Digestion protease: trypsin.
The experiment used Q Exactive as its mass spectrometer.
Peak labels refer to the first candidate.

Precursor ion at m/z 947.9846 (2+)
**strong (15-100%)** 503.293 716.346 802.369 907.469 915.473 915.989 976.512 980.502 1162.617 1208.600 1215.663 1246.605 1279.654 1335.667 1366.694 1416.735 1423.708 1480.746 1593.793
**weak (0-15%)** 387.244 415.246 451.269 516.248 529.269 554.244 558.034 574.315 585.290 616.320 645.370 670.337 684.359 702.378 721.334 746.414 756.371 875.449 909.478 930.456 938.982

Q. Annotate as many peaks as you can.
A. {"y8": 909.478, "y9 +A": 980.502, "y11 +DL": 1208.600, "y12 +A": 1279.654, "y13 +S": 1366.694, "y14 +G": 1423.708, "y15 +G": 1480.746, "y16 +L": 1593.793, "b6": 529.269, "b7 +S": 616.320, "b9 +AD": 802.369, "b10 +L": 915.473, "y12-CH4SO": 1215.663, "y15-CH4SO": 1416.735, "precursor-H2O^2+": 938.982}

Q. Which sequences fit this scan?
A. PGFLGGSADLASSNM(+15.99)TLLK
Estimated confidence: high, 99%

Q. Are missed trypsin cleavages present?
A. No, none.

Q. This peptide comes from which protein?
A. Transketolase-1, chloroplastic (TKL-1, Q8RWV0), residues 449 to 467; the same sequence is also encoded elsewhere (other genes: 1).

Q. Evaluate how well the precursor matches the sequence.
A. Theoretical m/z 947.9826; mass error +2.1 ppm.

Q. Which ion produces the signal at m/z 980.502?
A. The identity of the m/z 980.502 peak is y9: the last 9 residues (ASSNMTLLK), charge 1+.